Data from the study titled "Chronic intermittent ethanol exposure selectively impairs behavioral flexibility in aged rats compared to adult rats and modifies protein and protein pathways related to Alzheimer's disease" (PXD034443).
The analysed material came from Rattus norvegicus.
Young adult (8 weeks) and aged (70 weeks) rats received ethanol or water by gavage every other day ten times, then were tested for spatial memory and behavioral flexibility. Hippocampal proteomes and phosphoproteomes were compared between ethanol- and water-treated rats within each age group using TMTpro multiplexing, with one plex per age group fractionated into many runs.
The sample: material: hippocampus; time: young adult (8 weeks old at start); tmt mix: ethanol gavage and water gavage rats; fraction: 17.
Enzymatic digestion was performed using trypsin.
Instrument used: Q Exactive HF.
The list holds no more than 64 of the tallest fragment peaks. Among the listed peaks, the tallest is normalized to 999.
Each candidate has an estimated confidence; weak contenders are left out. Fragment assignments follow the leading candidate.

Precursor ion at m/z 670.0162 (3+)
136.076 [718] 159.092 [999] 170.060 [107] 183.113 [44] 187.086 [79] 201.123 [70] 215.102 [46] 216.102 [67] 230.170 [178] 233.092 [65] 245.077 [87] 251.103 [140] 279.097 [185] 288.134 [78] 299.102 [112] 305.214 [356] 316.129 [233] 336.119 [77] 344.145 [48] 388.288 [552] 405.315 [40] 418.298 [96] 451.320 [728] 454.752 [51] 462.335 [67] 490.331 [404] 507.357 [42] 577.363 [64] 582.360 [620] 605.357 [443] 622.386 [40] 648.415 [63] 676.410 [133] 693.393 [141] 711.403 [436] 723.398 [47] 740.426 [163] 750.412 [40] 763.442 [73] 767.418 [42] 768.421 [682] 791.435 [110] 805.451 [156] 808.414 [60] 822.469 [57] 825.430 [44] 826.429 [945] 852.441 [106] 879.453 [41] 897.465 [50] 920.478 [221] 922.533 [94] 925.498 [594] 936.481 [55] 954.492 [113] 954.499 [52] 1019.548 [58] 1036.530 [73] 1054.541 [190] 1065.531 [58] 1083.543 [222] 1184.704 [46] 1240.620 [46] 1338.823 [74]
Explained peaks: 451.320 y_1; 582.360 y_2; 711.403 y_3; 826.429 y_4; 925.498 y_5; 1054.541 y_6; 1240.620 y_7; 279.097 b_2; 336.119 b_3; 768.421 b_4; 954.499 b_5; 1083.543 b_6; 693.393 y_3-H2O; 808.414 y_4-H2O; 1036.530 y_6-H2O; 750.412 b_4-H2O; 936.481 b_5-H2O; 1065.531 b_6-H2O; 251.103 a_2; 740.426 a_4; 215.102 internal VD; 245.077 internal DE; 288.134 internal WE-CO; 316.129 internal WE; 344.145 internal EVD; 462.335 internal GK(tmtpro)-CO; 490.331 internal GK(tmtpro); 605.357 internal DGK(tmtpro); 676.410 internal GK(tmtpro)W; 791.435 internal DGK(tmtpro)W; 805.451 internal GK(tmtpro)WE; 136.076 imm. Y; 159.092 imm. W; 305.214 cleaved tag
Sequences that fit:
#1 YDGK(tmtpro)WEVDEMK(tmtpro)	high
Modified residues: a TMTpro tag on K4 and a TMTpro tag on K11
Formula: C78[13C]14H140N16[15N]4O27S
Calculated monoisotopic mass: 2007.0269 Da
Precursor mass error: -0.0 ppm
Explained intensity: 77%
Bond coverage: 9 of 10
Organism: Rattus norvegicus